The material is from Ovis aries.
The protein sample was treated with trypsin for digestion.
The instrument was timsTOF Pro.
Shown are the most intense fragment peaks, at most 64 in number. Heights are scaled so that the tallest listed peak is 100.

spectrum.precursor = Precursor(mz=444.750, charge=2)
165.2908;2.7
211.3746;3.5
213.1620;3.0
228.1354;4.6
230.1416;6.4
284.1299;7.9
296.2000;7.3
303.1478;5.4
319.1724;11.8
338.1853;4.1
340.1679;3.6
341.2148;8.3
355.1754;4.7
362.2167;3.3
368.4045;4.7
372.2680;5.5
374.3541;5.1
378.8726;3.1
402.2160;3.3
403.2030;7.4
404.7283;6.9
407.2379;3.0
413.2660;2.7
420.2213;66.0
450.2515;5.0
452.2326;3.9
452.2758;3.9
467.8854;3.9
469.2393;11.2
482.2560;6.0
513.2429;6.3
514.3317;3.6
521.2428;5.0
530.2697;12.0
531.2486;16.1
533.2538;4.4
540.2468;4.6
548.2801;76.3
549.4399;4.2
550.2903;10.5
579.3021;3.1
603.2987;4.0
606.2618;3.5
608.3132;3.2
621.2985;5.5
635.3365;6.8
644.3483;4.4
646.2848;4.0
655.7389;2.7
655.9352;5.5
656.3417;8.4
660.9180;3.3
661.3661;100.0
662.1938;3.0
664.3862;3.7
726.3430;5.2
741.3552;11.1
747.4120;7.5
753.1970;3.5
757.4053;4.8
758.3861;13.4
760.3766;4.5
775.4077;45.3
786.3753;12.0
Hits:
  LNLQTGSR - 99%
Formula: C36H65N13O13
Intensity explained: 57%
Bond coverage: 5 of 7
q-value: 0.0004
Measured neutral mass: 887.485 Da
Order not shown by the fragments: G6-R8
Peak labels: 319.17 y3 +GSR; 420.22 y4 +T; 548.28 y5 +Q; 661.37 y6 +L; 775.41 y7 +N; 228.14 b2 +LN; 341.21 b3 +L; 402.22 y4-H2O; 530.27 y5-H2O; 531.25 y5-NH3; 757.41 y7-H2O; 758.39 y7-NH3